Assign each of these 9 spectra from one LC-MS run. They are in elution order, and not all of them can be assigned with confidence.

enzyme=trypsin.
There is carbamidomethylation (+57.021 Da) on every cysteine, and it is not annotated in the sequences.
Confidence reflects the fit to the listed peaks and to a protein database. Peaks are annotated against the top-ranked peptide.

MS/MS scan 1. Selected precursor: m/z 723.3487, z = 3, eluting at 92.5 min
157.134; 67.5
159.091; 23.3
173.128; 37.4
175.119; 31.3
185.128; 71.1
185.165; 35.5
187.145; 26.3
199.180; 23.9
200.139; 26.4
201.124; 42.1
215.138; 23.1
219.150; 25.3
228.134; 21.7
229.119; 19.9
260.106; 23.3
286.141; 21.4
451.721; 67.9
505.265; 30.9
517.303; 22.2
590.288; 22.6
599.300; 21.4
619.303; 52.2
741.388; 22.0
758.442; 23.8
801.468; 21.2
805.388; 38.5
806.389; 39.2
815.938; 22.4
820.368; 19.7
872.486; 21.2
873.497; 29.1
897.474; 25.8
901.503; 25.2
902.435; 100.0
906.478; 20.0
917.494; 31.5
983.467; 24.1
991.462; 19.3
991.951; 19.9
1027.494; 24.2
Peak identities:
505.265  y5
619.303  y6
805.388  y7
902.435  y8
451.721  y8(2+)
991.462  y17(2+)
185.128  b2
906.478  b8
157.134  a2
159.091  imm. W
806.389  y7 13C
Proposed sequence: IALSMKFDDENPWNGATEK as its M+2 isotope [90%]
Calculated monoisotopic mass: 2165.0099 Da
Explained intensity: 42%
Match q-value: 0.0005

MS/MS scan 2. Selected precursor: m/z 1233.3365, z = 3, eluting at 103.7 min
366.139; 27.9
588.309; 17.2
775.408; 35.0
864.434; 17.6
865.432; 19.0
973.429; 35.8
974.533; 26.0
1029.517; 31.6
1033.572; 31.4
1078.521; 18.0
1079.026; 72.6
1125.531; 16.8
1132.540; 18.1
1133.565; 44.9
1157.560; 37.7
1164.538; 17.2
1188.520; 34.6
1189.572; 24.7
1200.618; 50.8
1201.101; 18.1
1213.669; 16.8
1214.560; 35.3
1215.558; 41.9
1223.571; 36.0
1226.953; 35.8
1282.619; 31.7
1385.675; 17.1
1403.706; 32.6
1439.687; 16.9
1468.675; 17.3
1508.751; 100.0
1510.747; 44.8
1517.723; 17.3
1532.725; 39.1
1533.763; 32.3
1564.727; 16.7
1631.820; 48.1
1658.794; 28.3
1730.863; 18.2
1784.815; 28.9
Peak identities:
775.408  y7
1533.763  y14
974.533  b20-H2O(2+)
Proposed sequence: LIGSAQRVPTPTGSTTILTAVVEGN[+0.9840]VTKEQINAAMK as its M+1 isotope [35%] / LIGSAQRVPTPTGSTTILTAVVEGNVTKEQINAAMK as its M+2 isotope [10%] / LIGSAQ[+0.9840]RVPTPTGSTTILTAVVEGNVTKEQINAAMK as its M+1 isotope [10%]

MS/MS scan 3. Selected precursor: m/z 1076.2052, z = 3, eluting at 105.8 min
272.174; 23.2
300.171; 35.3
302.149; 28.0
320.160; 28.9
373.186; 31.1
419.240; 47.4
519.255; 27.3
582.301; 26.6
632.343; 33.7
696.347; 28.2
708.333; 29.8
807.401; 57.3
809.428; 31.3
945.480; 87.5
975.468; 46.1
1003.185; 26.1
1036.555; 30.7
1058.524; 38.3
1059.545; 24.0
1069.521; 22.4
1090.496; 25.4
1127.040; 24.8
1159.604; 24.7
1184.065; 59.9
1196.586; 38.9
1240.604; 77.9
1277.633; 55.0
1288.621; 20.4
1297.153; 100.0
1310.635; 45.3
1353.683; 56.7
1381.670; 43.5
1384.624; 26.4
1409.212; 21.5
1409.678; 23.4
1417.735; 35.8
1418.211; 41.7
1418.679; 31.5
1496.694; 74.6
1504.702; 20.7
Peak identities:
975.468  y8
1090.496  y9
1058.524  y18(2+)
1127.040  y19(2+)
1184.065  y20(2+)
1240.604  y21(2+)
1297.153  y22(2+)
1353.683  y23(2+)
1417.735  y24(2+)
320.160  b3
519.255  b5
632.343  b6
1288.621  y22-NH3(2+)
1409.212  y24-NH3(2+)
302.149  b3-H2O
373.186  b4-H2O
1059.545  b19-NH3(2+)
1069.521  precursor-H2O(3+)
Proposed sequence: AFTAQIIINHVQARDDEVIDNMQQALDR as its M+2 isotope [80%] / AFTAQIIINHVEARDNEVIDNMQQALDR as its M+2 isotope [10%]

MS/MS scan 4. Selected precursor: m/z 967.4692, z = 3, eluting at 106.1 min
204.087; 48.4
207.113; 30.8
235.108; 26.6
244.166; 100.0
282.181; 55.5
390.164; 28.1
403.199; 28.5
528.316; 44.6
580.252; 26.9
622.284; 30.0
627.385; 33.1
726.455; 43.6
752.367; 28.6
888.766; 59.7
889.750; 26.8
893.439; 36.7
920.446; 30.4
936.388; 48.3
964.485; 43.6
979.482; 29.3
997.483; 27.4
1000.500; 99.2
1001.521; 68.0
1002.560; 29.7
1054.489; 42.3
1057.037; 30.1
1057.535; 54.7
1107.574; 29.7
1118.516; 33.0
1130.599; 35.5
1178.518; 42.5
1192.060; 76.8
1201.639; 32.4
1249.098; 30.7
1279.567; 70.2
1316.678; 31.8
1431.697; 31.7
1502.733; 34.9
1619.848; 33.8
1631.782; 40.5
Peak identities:
1130.599  y9
1201.639  y10
1316.678  y11
1431.697  y12
1502.733  y13
1631.782  y14
1054.489  y18(2+)
1118.516  y19(2+)
1192.060  y20(2+)
888.766  y23(3+)
235.108  b2
403.199  b4
207.113  a2
282.181  int(PAI)
Proposed sequence: YAPAIFQDDFVEADDAEDEEIKIVR as its M+2 isotope [90%]
Calculated monoisotopic mass: 2897.3607 Da
Explained intensity: 33%
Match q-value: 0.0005

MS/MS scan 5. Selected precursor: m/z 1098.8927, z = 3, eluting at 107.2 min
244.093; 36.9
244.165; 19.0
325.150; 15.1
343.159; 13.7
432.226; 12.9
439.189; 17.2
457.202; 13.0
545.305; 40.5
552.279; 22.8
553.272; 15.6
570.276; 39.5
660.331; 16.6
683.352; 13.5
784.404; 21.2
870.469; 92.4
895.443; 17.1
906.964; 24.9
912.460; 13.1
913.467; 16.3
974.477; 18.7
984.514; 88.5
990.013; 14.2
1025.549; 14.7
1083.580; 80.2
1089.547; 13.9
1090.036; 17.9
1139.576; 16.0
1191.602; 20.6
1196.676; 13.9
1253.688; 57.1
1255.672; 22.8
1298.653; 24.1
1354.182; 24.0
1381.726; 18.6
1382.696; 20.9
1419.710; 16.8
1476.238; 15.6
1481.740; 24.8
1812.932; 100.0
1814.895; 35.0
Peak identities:
432.226  y4
545.305  y5
660.331  y6
870.469  y8
984.514  y9
1083.580  y10
1196.676  y11
1253.688  y12
1381.726  y13
1812.932  y17
906.964  y17(2+)
1089.547  y20(2+)
1191.602  y22(2+)
1298.653  y24(2+)
1476.238  y27(2+)
244.093  b2
343.159  b3
457.202  b4
912.460  b8
1382.696  b12
1481.740  b13
1354.182  y25-NH3(2+)
325.150  b3-H2O
439.189  b4-H2O
552.279  b5-H2O
553.272  b5-NH3
895.443  b8-NH3
913.467  b8 13C
Proposed sequence: ENVNLQTLGFEHVPGNYQGIVNPIDIAGER as its M+1 isotope [98%]
Calculated monoisotopic mass: 3292.6477 Da
Explained intensity: 78%
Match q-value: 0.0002

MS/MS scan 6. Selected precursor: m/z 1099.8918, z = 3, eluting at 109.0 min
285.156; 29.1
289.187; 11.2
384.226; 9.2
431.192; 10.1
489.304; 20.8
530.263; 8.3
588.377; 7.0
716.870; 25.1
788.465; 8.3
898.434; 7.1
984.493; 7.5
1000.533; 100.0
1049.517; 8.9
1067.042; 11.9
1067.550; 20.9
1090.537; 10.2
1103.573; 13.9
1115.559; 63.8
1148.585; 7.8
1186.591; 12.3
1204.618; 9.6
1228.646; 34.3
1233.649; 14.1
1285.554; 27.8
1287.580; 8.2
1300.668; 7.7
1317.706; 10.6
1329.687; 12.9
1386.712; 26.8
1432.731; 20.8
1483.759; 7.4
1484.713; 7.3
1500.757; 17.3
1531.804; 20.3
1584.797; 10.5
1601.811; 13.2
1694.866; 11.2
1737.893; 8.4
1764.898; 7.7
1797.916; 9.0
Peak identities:
289.187  y3
489.304  y5
588.377  y6
1000.533  y10
1115.559  y11
1228.646  y12
1329.687  y13
1386.712  y14
1500.757  y15
1601.811  y16
285.156  b3
384.226  b4
1103.573  b10
1204.618  b11
1317.706  b12
1432.731  b13
716.870  b13(2+)
1531.804  b14
1694.866  b15
1148.585  b21(2+)
1300.668  b12-NH3
Proposed sequence: VGQVTDFDKLTLDVYTNGTLDPDEAVSLAAK as its M+2 isotope [99%]
Calculated monoisotopic mass: 3294.6507 Da
Explained intensity: 70%
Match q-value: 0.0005

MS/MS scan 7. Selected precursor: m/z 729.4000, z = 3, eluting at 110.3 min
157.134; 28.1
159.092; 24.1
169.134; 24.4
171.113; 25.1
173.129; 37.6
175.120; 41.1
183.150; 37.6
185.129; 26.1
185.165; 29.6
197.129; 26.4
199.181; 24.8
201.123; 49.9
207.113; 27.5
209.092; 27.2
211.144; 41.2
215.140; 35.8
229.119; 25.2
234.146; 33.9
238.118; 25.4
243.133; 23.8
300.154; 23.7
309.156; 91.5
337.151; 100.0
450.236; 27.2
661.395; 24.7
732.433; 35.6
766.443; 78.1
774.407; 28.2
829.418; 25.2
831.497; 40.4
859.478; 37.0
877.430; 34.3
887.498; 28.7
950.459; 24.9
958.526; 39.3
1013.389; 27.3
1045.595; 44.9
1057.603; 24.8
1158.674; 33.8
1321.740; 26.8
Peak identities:
234.146  y2
661.395  y6
732.433  y7
831.497  y8
1045.595  y10
1158.674  y11
1321.740  y12
766.443  y14(2+)
859.478  y16(2+)
209.092  b2-H2O
337.151  b4-H2O
450.236  b5-H2O
300.154  int(LGE)
Proposed sequence: EPGALGEPLYLDVVAALKDSK as its M+1 isotope [90%]
Calculated monoisotopic mass: 2184.1678 Da
Explained intensity: 38%
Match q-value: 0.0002

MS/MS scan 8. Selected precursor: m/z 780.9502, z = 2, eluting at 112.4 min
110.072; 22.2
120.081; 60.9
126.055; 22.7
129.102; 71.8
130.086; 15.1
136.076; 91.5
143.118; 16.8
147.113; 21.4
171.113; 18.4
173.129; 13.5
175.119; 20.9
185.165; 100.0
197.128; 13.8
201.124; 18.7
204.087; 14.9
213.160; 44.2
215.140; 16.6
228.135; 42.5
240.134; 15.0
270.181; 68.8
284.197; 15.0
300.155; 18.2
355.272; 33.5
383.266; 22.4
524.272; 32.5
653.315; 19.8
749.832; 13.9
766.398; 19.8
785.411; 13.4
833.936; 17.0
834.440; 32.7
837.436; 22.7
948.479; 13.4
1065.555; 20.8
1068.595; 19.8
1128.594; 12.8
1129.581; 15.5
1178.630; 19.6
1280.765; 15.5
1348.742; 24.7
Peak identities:
524.272  y4
653.315  y5
766.398  y6
837.436  y7
1065.555  y9
1178.630  y10
1348.742  y12
213.160  b2
270.181  b3
383.266  b4
185.165  a2
355.272  a4
143.118  int(GL-CO)
171.113  int(GL)
284.197  int(GLL)
300.155  int(DLA)
136.076  imm. Y
Proposed sequence: LVGLLDLALEKDYV [99%]
Calculated monoisotopic mass: 1559.8811 Da
Explained intensity: 53%
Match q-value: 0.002
Protein: Alpha-amylase 2B (AMY2B, P19961)
Specificity: one end was not made by the enzyme

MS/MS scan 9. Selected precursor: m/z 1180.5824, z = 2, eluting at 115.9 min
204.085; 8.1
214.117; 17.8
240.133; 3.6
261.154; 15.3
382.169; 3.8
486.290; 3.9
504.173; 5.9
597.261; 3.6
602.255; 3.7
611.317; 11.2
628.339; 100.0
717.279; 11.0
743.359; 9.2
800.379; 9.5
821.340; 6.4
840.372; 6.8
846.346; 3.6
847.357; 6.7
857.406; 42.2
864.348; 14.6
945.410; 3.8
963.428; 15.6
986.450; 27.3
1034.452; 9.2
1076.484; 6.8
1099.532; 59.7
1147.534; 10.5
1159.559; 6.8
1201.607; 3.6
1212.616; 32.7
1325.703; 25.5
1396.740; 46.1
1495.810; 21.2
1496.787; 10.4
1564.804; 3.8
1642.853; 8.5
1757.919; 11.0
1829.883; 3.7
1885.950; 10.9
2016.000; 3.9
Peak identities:
261.154  y2
628.339  y6
743.359  y7
800.379  y8
857.406  y9
986.450  y10
1099.532  y11
1212.616  y12
1325.703  y13
1396.740  y14
1495.810  y15
1642.853  y16
1757.919  y17
1885.950  y19
214.117  b3
602.255  b7
717.279  b8
864.348  b9
963.428  b10
1034.452  b11
1147.534  b12
611.317  y6-NH3
840.372  y9-NH3
846.346  b9-H2O
945.410  b10-H2O
Proposed sequence: AAAMEGADFVALILEGGDPNGVNK as its M+1 isotope [99%]
Calculated monoisotopic mass: 2358.1526 Da
Explained intensity: 87%
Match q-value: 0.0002